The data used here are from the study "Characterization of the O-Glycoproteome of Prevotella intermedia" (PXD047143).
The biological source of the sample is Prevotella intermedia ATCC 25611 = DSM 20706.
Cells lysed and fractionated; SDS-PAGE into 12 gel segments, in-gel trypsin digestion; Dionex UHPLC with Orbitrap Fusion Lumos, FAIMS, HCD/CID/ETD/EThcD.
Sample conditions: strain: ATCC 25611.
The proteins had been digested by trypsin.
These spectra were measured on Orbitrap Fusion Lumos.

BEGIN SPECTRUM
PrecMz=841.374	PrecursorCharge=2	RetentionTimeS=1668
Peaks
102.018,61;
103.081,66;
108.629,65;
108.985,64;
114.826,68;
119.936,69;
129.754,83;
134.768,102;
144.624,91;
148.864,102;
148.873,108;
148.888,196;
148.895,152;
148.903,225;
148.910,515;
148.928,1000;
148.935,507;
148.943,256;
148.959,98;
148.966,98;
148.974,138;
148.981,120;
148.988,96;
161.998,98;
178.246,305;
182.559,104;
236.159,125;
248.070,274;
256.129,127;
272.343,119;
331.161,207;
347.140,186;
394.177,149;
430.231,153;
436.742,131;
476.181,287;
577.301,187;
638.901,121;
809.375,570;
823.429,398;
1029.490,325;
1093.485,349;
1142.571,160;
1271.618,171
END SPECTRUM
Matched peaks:
  1093.485 y9+
  248.070 b2+
  347.140 b3+
  476.181 b4+
  1029.490 y9-CH4SO+
  1142.571 y10-CH4SO+
  1271.618 y11-CH4SO+
  809.375 parent-CH4SO++
Top candidate: SC[Carbamidomethyl]VEISFHM[Oxidation]NTGQR, good, 90%
Formula: C68H108N22O24S2
Theoretical neutral mass: 1680.7348 Da
Share of listed intensity explained: 26%
Residues whose order the peaks leave open: S1-C2, S6-R14